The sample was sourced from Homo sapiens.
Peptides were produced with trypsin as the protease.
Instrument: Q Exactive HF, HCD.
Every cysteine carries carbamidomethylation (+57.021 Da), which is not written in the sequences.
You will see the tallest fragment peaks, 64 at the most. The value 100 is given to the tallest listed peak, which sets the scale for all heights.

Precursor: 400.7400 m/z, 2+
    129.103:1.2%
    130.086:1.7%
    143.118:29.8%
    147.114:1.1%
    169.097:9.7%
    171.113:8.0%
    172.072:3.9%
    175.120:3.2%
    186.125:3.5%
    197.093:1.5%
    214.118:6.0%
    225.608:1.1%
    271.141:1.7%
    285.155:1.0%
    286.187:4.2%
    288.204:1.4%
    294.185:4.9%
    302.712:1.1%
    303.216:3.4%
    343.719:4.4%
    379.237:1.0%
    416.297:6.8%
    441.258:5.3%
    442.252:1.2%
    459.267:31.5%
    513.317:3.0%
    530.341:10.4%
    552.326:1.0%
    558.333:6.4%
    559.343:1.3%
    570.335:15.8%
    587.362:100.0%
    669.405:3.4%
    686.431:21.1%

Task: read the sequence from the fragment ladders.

The neutral mass of the precursor (m/z 400.7400, 2+) is 799.465 Da.

y series read C-terminus first; origin at water plus a proton (19.018):
y1 175.120: +156.102 = R
y2 288.204: +113.084 = L/I
y4 459.267: +171.063 = a gap, perhaps G + N
y5 587.362: +128.095 = K
y6 686.431: +99.069 = V
Difference between MH+ and the last y ion: 114.04 = N

Putting the steps together: NVK<171.063>LR. This is not a full sequence. Read L as L or I.

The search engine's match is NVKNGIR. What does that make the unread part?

Gap 171.063 -> NG (171.064)
The whole peptide comes to 799.466 Da, against 799.465 measured.

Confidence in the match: 99%
Peak identities: 143.118 int. GI-28 | 171.113 int. GI | 172.072 int. NG | 175.120 y1 | 186.125 a2 | 197.093 b2-17 | 214.118 b2 | 285.155 int. NGI | 288.204 y2 | 294.185 y5^2 | 343.719 y6^2 | 441.258 y4-18 | 459.267 y4 | 570.335 y5-17 | 587.362 y5 | 669.405 y6-17 | 686.431 y6